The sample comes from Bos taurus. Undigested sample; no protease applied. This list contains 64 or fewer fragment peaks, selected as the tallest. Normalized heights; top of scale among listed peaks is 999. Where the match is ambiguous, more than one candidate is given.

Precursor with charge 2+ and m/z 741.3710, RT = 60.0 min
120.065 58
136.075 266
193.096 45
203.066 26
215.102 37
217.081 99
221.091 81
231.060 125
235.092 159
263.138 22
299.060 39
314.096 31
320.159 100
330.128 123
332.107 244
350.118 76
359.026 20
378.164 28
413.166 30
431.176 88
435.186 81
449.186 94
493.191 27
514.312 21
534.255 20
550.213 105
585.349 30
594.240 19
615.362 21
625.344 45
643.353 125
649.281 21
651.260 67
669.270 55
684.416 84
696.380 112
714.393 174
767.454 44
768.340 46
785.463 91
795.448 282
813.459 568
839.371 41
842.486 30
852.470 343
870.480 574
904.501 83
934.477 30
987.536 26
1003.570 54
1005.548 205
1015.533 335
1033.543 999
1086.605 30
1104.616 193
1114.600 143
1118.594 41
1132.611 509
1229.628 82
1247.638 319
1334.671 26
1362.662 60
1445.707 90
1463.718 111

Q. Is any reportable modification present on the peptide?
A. No, there is none to report.

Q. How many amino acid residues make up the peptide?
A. Length: 13 residues.

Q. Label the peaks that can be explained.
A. 120.065 -> y_1+, 136.075 -> imm Y, 193.096 -> int GY-CO, 203.066 -> int DD-CO, 215.102 -> int VD, 217.081 -> y_2-H2O+, 221.091 -> int GY, 231.060 -> int DD, 235.092 -> y_2+, 263.138 -> int YV, 320.159 -> int VGY, 330.128 -> int VDD, 332.107 -> y_3-H2O+, 350.118 -> y_3+, 378.164 -> int YVD, 431.176 -> y_4-H2O+, 435.186 -> int GYVD, 449.186 -> y_4+, 493.191 -> int YVDD, 514.312 -> int PRFI, 585.349 -> int PRFIA, 594.240 -> y_5-H2O+, 615.362 -> a_5+, 625.344 -> b_5-H2O+, 643.353 -> b_5+, 651.260 -> y_6-H2O+, 669.270 -> y_6+, 684.416 -> int PRFIAV, 696.380 -> b_6-H2O+, 714.393 -> b_6+, 768.340 -> y_7+, 785.463 -> a_7+, 795.448 -> b_7-H2O+, 813.459 -> b_7+, 839.371 -> y_8+, 842.486 -> a_8+, 852.470 -> b_8-H2O+, 870.480 -> b_8+, 1005.548 -> a_9+, 1015.533 -> b_9-H2O+, 1033.543 -> b_9+, 1104.616 -> a_10+, 1114.600 -> b_10-H2O+, 1132.611 -> b_10+, 1229.628 -> b_11-H2O+, 1247.638 -> b_11+, 1334.671 -> y_12-H2O+, 1362.662 -> b_12+

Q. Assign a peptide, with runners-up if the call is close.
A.
- EPRFIAVGYVDDT: almost certain